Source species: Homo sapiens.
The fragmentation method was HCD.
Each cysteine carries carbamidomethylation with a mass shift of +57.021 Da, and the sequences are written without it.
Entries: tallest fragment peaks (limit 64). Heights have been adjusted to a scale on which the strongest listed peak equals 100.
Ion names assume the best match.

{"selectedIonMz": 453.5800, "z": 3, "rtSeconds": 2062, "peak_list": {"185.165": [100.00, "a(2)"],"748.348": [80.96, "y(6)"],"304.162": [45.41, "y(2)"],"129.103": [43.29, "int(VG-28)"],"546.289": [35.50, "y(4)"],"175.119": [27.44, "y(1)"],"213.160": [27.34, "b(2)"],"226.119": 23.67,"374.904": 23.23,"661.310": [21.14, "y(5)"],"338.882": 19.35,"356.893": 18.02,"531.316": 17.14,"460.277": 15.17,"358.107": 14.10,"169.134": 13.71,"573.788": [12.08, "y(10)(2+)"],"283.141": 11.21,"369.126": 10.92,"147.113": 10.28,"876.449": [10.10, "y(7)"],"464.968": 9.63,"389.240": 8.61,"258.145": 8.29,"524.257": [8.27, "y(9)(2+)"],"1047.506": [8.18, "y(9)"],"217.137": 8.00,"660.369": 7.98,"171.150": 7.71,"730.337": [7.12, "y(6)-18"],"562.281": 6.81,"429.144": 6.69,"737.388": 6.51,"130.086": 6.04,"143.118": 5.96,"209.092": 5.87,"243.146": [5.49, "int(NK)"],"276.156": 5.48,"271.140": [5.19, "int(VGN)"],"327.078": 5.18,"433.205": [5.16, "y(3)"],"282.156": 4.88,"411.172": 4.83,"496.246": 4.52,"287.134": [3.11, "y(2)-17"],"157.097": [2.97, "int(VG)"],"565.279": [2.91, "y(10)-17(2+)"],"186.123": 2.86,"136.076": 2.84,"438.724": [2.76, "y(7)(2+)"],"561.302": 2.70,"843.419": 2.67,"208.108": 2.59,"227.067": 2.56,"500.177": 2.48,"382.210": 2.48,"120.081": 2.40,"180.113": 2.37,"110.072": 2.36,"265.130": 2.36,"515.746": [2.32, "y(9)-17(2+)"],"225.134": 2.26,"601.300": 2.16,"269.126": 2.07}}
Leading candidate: LVVGNKSDLEER 99%
Bonds covered: 9 of 11
Precursor neutral mass: 1357.718 Da